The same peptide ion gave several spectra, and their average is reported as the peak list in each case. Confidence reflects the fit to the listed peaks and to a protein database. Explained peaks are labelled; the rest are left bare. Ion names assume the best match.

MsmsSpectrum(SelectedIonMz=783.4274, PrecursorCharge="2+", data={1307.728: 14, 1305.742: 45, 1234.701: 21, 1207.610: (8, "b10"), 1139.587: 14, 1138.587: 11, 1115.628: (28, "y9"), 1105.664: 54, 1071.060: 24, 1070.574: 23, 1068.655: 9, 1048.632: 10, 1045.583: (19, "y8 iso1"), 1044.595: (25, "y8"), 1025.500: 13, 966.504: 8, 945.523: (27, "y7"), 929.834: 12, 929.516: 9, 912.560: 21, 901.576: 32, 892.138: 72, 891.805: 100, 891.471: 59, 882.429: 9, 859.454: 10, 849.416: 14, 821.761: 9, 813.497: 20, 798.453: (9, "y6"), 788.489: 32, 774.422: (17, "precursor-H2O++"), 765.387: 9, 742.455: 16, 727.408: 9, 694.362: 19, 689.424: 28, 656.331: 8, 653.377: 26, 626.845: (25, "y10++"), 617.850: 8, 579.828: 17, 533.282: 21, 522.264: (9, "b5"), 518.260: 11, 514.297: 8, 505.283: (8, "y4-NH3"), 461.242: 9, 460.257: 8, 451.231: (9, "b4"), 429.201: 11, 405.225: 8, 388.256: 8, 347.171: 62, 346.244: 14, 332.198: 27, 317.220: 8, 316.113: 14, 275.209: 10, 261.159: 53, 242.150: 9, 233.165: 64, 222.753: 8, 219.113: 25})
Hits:
1. EAIHAVFLYYAIR - 0.90
Chemical formula: C76H112N18O18 | Monoisotopic mass: 1564.8402 Da | Intensity explained: 14% | Protein's organism: Escherichia coli | Order not shown by the fragments: E1-I3, L8-Y10, A11-R13

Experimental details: Sample origin: Escherichia coli. Fragmentation technique: HCD.